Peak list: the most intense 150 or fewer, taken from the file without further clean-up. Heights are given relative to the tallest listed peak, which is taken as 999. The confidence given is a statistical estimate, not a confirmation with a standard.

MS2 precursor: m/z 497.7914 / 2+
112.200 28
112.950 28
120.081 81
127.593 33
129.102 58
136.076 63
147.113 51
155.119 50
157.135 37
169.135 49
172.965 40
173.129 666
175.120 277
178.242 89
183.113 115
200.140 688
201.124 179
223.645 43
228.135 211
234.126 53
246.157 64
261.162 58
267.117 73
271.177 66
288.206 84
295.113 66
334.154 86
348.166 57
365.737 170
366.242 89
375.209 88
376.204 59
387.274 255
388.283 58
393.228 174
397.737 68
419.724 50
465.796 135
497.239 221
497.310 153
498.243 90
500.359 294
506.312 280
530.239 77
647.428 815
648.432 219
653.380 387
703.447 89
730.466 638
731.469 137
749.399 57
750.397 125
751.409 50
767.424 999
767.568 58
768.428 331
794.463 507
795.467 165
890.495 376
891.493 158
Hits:
1. SLM(ox)FLVLR	99%
PTMs: oxidation on M3 | Chemical formula: C46H79N11O11S | Mass error: +0.1 ppm | Intensity explained: 47% | Bonds covered: 6 of 7 | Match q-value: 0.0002 | Protein: Asparagine--tRNA ligase, cytoplasmic (nars-1, Q19722) | Protein positions: 139-146 | Species: Caenorhabditis elegans | Measured neutral mass: 993.568 Da | Residues whose order the peaks leave open: S1-L2
Annotated peaks: y5 = 647.428 | a2 = 173.129 | y6-CH4SO = 730.466 | y6 = 794.463 | y4 = 500.359 | y1 = 175.120 | y3 = 387.274 | y5 M+1 = 648.432 | b2 = 201.124 | y6-CH4SO^2+ = 365.737 | y6 M+1 = 795.467 | y6-CH4SO M+1 = 731.469 | parent-CH4SO^2+ = 465.796 | b2-H2O = 183.113 | y6-CH4SO^2+ M+1 = 366.242 | y2 = 288.206 | imm. F = 120.081 | y6^2+ = 397.737 | y2-NH3 = 271.177 | b3 = 348.166

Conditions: The biological material was derived from Caenorhabditis elegans. Experimental condition: material: whole body; genotype: wild type; treatment: Pseudomonas lurida MYb11; time: 12 h post L4 (young adult); medium: peptone-free medium plates. Digestion protease: trypsin. Mass spectrometer: Orbitrap Fusion Lumos. Fragmentation method: HCD.